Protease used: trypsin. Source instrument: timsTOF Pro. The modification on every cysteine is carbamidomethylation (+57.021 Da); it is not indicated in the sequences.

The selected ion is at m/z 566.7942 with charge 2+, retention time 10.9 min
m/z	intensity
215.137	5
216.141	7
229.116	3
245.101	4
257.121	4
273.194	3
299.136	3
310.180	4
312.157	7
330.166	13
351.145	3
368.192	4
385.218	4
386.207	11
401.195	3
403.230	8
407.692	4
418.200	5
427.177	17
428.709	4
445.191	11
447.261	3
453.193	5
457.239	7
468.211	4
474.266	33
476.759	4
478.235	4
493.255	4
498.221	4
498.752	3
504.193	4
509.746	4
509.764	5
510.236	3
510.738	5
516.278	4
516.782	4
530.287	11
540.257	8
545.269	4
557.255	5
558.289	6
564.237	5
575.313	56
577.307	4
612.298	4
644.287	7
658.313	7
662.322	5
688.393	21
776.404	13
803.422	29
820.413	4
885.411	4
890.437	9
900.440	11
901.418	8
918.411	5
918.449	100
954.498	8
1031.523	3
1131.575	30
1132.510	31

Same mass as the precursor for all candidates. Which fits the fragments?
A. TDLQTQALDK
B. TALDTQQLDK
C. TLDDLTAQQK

Choice C (TLDDLTAQQK). Number of matched b and y ions: 4 for A, 2 for B and 11 for C.

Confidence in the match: almost certain, 99%
Peak annotations:
b2 215.137
internal-LD 229.116
internal-QQ 257.121
b3-H2O 312.157
b3 330.166
y3-H2O 385.218
y3-NH3 386.207
y3 403.230
b4-H2O 427.177
b4 445.191
y4-NH3 457.239
y4 474.266
y9^2+ 516.278
y9^2+ isotope 516.782
b5-H2O 540.257
p-NH3^2+ 558.289
y5 575.313
y6 688.393
y7 803.422
y8-H2O 900.440
y8-NH3 901.418
y8 918.449
y9 1031.523